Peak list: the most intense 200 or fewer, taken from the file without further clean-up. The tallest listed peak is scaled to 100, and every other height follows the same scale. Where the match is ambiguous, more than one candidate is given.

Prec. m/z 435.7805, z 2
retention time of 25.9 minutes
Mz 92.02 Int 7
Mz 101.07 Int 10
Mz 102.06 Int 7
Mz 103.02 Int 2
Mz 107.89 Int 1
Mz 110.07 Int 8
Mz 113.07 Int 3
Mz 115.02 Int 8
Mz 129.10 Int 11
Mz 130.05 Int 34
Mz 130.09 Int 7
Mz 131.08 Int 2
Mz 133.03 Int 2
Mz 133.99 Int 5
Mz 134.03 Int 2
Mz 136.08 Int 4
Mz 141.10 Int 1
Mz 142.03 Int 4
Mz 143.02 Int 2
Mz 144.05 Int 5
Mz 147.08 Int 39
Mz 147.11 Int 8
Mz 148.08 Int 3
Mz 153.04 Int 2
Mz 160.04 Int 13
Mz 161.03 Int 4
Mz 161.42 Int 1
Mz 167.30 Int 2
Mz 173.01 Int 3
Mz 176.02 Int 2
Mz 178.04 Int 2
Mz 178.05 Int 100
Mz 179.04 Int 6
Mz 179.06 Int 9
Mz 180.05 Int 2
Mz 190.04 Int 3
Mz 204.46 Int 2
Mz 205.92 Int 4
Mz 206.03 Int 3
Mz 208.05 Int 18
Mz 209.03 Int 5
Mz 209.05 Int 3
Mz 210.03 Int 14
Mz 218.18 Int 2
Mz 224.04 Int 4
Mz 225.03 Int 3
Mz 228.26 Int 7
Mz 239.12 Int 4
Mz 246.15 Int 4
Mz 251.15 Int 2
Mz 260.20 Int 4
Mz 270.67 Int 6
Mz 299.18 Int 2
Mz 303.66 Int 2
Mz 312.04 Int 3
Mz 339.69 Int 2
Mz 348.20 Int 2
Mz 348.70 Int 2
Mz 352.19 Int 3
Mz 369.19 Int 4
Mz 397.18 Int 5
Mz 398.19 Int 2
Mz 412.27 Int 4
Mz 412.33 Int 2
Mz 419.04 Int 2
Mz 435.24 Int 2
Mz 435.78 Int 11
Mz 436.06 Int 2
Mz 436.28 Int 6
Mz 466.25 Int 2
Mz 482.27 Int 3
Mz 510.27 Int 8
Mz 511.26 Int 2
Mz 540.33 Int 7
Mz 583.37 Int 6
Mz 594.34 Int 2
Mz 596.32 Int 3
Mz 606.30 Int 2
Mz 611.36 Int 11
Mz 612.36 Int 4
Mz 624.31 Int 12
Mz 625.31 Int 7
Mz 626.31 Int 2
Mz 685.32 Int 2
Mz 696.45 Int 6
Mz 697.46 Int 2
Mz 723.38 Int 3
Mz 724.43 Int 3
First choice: RAAIQALK (0.55); alternatively VGRQVALK (0.30)
The fragments do not clearly separate these candidates.
Measured neutral mass: 869.546 Da
Peak labels (best match):
mz,ion
101.07,imm(Q)
129.10,y1-H2O
130.09,y1-NH3
147.11,y1
260.20,y2
270.67,b5^2+
299.18,b3
412.27,b4
435.78,parent^2+
436.28,parent^2+ M+1
540.33,b5
583.37,a6
594.34,b6-NH3
611.36,b6
612.36,b6 M+1

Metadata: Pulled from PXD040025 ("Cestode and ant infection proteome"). Species sampled: Temnothorax nylanderi. Proteins were proteolysed with trypsin. Acquisition: HCD on Q Exactive HF.